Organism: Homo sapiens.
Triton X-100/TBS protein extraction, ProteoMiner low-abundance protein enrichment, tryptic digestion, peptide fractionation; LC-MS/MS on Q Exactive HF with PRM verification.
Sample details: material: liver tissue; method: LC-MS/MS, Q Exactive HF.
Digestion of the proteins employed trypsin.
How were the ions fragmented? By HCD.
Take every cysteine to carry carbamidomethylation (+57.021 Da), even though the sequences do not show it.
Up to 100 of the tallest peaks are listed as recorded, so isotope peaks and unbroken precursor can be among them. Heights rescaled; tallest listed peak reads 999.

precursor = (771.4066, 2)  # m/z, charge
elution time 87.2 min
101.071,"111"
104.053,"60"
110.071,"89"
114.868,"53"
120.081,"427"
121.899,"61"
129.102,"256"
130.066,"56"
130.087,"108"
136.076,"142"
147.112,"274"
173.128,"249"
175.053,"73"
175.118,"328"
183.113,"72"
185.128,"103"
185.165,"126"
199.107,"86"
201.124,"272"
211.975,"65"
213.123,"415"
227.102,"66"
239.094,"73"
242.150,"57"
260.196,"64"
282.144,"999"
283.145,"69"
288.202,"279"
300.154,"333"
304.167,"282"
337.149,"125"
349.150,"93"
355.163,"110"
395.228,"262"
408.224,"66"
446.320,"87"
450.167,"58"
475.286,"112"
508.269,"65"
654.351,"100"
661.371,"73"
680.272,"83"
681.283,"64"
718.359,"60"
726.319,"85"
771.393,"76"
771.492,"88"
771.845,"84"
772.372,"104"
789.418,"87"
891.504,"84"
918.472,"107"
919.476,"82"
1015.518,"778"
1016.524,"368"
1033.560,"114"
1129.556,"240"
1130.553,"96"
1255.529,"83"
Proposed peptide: (ac)-GISLNPEQWSQLK
How sure: highly likely, 90%
PTMs: acetylation on the N-terminus
Molecular formula: C69H108N18O22
Bonds covered: 10 of 12
Source protein: Activated RNA polymerase II transcriptional coactivator p15 (SUB1, P53999)
Location: 102-114
Assigned peaks:
101.07 → imm Q
129.10 → y1-H2O
130.09 → y1-NH3
147.11 → y1
173.13 → internal IS-CO
183.11 → internal IS-H2O
185.13 → a2
199.11 → internal PE-CO
201.12 → internal IS
213.12 → b2
227.10 → internal PE
242.15 → internal QL
260.20 → y2
282.14 → b3-H2O
283.15 → b3-H2O 13C
300.15 → b3
337.15 → internal PEQ-H2O
355.16 → internal PEQ
395.23 → b4-H2O
475.29 → y4
508.27 → y8++
661.37 → y5
789.42 → y6
918.47 → y7
919.48 → y7 13C
1015.52 → y8
1016.52 → y8 13C
1129.56 → y9
1130.55 → y9 13C